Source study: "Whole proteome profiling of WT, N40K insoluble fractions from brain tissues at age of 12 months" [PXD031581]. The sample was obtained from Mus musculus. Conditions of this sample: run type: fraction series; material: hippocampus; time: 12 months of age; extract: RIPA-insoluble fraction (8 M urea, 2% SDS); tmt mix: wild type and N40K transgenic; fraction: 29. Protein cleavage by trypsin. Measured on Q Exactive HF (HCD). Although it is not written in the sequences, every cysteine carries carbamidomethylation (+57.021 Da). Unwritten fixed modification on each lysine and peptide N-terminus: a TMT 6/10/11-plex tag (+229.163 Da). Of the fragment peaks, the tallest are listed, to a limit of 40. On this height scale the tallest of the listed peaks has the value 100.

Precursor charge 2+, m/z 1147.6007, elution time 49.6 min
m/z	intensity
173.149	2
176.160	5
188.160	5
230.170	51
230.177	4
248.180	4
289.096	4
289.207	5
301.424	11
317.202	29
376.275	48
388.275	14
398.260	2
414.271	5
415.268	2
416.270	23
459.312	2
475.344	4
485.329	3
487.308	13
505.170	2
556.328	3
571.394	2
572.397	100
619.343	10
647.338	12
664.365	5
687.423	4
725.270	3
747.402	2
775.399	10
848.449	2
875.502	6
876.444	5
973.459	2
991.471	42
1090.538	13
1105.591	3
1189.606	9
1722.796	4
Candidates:
1. SVACQTDVVTESTDPVK | 99%
Modifications: only the fixed ones | Formula: C91[13C]8H166N22[15N]2O35S | Error: -0.4 ppm | Matched intensity: 89% | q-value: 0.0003 | Protein's organism: Mus musculus
Peak identities:
intact tag 230.170
internal CQ 289.096
a1 289.207
b1 317.202
y1 376.275
a2 388.275
b2-18 398.260
b2 416.270
a3 459.312
y2 475.344
b3 487.308
internal CQTD 505.170
y3 572.397
a4 619.343
b4 647.338
y4 687.423
a5 747.402
b5 775.399
a6 848.449
y6 875.502
b6 876.444
b7-18 973.459
b7 991.471
b8 1090.538
y8 1105.591
b9 1189.606
b14 1722.796